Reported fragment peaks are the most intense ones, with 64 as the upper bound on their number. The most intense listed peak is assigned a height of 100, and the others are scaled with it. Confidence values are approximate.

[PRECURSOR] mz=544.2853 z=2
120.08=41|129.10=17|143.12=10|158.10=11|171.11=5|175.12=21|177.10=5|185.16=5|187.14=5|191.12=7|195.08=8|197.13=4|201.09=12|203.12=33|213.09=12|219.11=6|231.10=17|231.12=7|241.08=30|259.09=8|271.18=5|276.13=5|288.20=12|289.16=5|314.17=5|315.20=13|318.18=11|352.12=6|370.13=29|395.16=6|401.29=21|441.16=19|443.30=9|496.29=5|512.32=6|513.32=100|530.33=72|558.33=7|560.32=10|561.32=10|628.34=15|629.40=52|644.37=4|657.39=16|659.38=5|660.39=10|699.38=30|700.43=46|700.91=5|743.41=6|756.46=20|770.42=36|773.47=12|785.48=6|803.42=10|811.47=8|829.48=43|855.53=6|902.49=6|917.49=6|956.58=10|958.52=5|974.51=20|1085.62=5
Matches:
  EEEAVELLR, probability 99%
Modifications: none
Molecular formula: C46H78N12O18
Cleavages seen: 8 of 8
Species: Mycobacterium tuberculosis
Measured neutral mass: 1086.556 Da
Matched peaks:
y(4) 530.33
y(5) 629.40
y(6) 700.43
y(7) 829.48
b(2)-18 241.08
b(3)-18 370.13
y(1) 175.12
y(3) 401.29
b(4)-18 441.16
a(2) 231.10
y(5)(2+) 315.20
internal-EA 201.09
y(2) 288.20
b(2) 259.09
y(7)-18 811.47
y(4)-18 512.32
y(8) 958.52
y(2)-17 271.18
Looks chimeric with: LGFAADPQIR [z=2] - b(2) 171.11, b(3) 318.18, y(4) 513.32, y(5) 628.34, y(6) 699.38, y(7) 770.42, y(8) 917.49, y(9) 974.51

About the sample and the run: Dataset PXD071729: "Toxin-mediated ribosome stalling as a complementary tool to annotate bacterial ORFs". The sample derives from Mycobacterium tuberculosis H37Rv. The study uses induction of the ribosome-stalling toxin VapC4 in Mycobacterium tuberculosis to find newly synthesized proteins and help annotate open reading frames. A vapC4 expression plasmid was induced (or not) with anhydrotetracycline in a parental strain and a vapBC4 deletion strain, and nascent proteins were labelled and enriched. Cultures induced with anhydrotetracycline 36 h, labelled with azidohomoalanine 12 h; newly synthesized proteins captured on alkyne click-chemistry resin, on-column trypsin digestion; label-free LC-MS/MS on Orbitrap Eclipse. Proteins were subjected to digestion with trypsin. Spectrometer: Orbitrap Eclipse.